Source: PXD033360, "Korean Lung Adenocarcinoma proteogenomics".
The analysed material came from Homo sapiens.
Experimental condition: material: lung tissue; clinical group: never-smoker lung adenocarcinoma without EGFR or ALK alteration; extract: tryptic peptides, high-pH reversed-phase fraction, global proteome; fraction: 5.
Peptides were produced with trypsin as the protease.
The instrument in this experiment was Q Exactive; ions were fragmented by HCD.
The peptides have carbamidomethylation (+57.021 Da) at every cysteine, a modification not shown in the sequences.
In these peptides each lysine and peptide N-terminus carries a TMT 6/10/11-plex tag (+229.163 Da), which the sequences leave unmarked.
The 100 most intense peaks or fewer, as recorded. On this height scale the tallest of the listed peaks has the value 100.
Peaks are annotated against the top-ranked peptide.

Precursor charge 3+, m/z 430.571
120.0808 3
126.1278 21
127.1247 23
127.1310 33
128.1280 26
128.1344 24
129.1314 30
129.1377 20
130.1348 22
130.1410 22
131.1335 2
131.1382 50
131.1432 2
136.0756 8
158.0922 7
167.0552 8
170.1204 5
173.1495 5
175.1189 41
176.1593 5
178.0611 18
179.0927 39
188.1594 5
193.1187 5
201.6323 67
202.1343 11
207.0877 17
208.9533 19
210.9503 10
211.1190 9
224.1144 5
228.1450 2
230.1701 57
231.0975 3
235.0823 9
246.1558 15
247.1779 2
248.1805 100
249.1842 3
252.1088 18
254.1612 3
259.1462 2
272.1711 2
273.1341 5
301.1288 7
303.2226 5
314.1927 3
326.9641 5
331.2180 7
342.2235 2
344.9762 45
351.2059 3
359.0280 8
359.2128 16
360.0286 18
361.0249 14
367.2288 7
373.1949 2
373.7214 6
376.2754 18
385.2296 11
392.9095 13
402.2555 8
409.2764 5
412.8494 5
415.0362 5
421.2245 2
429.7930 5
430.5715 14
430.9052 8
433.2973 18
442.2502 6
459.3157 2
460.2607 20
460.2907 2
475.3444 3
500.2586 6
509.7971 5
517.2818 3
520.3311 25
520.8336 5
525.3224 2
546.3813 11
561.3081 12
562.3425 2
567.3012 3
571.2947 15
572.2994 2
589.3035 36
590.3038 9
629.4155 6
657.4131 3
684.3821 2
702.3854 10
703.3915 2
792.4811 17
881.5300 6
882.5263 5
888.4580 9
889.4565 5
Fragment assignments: 126.1278: reporter ion; 127.1247: reporter ion; 127.1310: reporter ion; 128.1280: reporter ion; 128.1344: reporter ion; 129.1314: reporter ion; 129.1377: reporter ion; 130.1348: reporter ion; 130.1410: reporter ion; 131.1335: reporter ion; 131.1382: reporter ion; 131.1432: reporter ion; 158.0922: y1-17; 175.1189: y1; 193.1187: y3-17^2; 201.6323: y3^2; 202.1343: y3^2 isotope; 230.1701: intact tag; 259.1462: y4^2; 314.1927: y2-17; 331.2180: y2; 351.2059: y6^2; 359.2128: b1; 385.2296: y3-17; 402.2555: y3; 430.5715: p^3; 430.9052: p^3 isotope; 442.2502: b2-18; 460.2607: b2; 500.2586: y4-17; 517.2818: y4; 561.3081: a3; 571.2947: b3-18; 572.2994: b3-18 isotope; 589.3035: b3; 590.3038: b3 isotope; 684.3821: b4-18; 702.3854: b4; 703.3915: b4 isotope; 888.4580: b6; 889.4565: b6 isotope
Leading candidate: ETELADARR
How sure: secure, 99%
Elemental formula: C50[13C]4H93N16[15N]O19 | Theoretical neutral mass: 1288.6938 Da | Matched intensity: 53% | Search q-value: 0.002 | From protein: Lamin-B1 (LMNB1, P20700) | Location: 83-91 | Species: Homo sapiens | Observed mass: 1288.691 Da | Peptide ends: one end was not made by the enzyme